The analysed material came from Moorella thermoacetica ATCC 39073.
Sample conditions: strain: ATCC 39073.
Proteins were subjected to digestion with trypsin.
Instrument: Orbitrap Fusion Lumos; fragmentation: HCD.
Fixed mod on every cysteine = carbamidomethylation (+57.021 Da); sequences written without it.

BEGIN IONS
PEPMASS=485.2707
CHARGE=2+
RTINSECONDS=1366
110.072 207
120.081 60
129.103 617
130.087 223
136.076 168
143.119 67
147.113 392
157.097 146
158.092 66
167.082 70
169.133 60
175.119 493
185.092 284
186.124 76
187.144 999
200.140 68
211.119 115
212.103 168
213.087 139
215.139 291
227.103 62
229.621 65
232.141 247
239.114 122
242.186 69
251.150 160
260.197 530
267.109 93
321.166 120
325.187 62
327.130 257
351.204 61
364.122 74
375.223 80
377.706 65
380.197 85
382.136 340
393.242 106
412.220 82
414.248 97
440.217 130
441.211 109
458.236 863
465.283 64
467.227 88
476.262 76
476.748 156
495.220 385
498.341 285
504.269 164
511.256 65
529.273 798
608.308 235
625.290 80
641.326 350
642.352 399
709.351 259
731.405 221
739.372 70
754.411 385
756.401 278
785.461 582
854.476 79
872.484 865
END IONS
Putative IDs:
* PSGTEPIIR (possible, 50%)
* PSGTEPLLR (possible, 50%)
Leucine and isoleucine cannot be told apart here.
Peaks accounted for, taking the likeliest candidate: 175.119 y1 | 498.341 y4 | 872.484 y8 | 185.092 b2 | 158.092 y1-NH3 | 854.476 y8-H2O | 167.082 b2-H2O | 157.097 a2 | 476.262 precursor-H2O++